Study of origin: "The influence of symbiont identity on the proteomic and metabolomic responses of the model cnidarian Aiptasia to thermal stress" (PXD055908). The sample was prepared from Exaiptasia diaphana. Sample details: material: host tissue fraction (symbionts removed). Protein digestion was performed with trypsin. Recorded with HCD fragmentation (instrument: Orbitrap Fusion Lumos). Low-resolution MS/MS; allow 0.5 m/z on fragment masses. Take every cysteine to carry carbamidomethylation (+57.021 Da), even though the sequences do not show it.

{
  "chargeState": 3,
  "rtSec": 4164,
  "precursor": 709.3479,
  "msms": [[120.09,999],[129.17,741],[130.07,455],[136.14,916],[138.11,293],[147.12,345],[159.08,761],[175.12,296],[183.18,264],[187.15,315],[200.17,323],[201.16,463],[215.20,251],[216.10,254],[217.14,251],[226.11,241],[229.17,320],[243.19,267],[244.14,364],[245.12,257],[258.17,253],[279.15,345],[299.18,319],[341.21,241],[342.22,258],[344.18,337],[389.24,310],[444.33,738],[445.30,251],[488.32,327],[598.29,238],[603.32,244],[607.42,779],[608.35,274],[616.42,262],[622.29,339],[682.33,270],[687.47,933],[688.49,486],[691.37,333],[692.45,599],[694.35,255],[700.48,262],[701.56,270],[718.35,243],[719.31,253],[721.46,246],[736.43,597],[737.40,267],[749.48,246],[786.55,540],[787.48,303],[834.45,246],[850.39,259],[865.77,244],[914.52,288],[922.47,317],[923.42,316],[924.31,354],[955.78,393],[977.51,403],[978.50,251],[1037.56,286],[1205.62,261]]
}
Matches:
- YDVDEVEFTNQVAQVLEK, probability 0.99
Chemical formula: C94H144N22O34
Calculated monoisotopic mass: 2125.0215 Da
Mass error: +0.2 ppm
Share of listed intensity explained: 35%
Backbone bonds with an ion: 11 of 17
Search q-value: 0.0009
Protein match: Xaa-Pro dipeptidase (A0A913XGE0)
Taxon: Exaiptasia diaphana
Annotated peaks: 120.09 imm F, 129.17 y1-H2O, 136.14 imm Y, 147.12 y1, 258.17 y2-H2O, 279.15 b2, 389.24 y3, 488.32 y4, 616.42 y5, 622.29 b5, 687.47 y6, 688.49 y6 iso1, 721.46 b6, 786.55 y7, 787.48 y7 iso1, 850.39 b7, 914.52 y8, 924.31 y16 2+